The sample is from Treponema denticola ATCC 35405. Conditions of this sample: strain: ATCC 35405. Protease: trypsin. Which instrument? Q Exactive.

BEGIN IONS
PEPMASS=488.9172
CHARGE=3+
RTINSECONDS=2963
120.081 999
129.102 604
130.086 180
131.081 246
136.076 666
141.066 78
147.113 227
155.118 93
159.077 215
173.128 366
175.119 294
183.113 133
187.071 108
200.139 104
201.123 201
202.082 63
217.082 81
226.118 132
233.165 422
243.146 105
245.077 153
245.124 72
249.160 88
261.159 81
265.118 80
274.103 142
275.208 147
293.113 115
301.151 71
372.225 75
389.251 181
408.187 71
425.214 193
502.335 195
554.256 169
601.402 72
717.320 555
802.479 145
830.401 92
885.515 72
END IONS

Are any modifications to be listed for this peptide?
Yes, list oxidation on M6.

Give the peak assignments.
| m/z | ion |
|---|---|
| 147.113 | y1 |
| 275.208 | y2 |
| 389.251 | y3 |
| 502.335 | y4 |
| 601.402 | y5 |
| 802.479 | y7 |
| 201.123 | b2 |
| 129.102 | y1-18 |
| 130.086 | y1-17 |
| 372.225 | y3-17 |
| 885.515 | y8-64 |
| 183.113 | b2-18 |
| 173.128 | a2 |
| 274.103 | internal SAD |
| 301.151 | internal SNV |

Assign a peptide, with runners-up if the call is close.
LSADEM[Oxidation]SNVLNKK
Match confidence: confident
Likely co-fragmented peptide: FLYEYSR, 2+, precursor 489.24. Ions: y1 175.119, b2 261.159, y3 425.214, y4 554.256, y5 717.320, y6 830.401